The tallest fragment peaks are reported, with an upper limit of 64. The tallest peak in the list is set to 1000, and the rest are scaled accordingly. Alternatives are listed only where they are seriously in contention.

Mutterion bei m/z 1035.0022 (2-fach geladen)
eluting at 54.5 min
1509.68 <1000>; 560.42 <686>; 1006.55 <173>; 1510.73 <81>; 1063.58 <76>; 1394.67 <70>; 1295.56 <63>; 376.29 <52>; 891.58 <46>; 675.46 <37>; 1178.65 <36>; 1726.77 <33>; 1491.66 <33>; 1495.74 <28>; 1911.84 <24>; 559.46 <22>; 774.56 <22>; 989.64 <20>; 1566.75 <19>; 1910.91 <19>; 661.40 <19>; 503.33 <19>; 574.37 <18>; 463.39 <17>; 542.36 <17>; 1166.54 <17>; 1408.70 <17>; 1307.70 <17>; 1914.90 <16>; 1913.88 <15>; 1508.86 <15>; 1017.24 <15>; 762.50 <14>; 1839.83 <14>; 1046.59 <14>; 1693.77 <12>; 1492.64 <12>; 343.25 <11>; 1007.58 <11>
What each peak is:
376.29 y1
463.39 y2
503.33 b2
560.42 y3
574.37 b3
661.40 b4
675.46 y4
762.50 b5
774.56 y5
891.58 b6
1006.55 b7
1007.58 b7 iso1
1063.58 y7
1166.54 b8
1178.65 y8
1295.56 b9
1394.67 b10
1491.66 b11-H2O
1495.74 y11
1509.68 b11
1510.73 b11 iso1
1693.77 b13
1726.77 y13
Top hit: [TMT6plex]-LC[Carbamidomethyl]ASTEDC[Carbamidomethyl]EVDPSK[TMT6plex]
Probability: 0.99
Mods: a TMT 6/10/11-plex tag on the N-terminus, carbamidomethylation on C2, carbamidomethylation on C8 and a TMT 6/10/11-plex tag on K14
Matched intensity: 91%
Cleavages seen: 13 of 13
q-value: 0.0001
Protein match: RAS protein activator like-3 (RASAL3, Q86YV0)
Species: Homo sapiens
Neutral mass: 2067.990 Da
Order not shown by the fragments: none

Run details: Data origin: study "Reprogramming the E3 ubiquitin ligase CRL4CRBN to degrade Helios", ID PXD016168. This one is from Homo sapiens. The sample: run type: fraction series; strain: Jurkat; material: cells; health: T-cell acute lymphoblastic leukemia cell line; time: 4 hours; tmt channels: vehicle (DMSO) x3, ALV1 1 µM, ALV2 1 µM; fraction: 8. Peptides were produced with trypsin as the protease. The spectra come from Orbitrap Fusion Lumos, and fragmentation was by CID. MS2 resolution: low (0.5 m/z tolerance).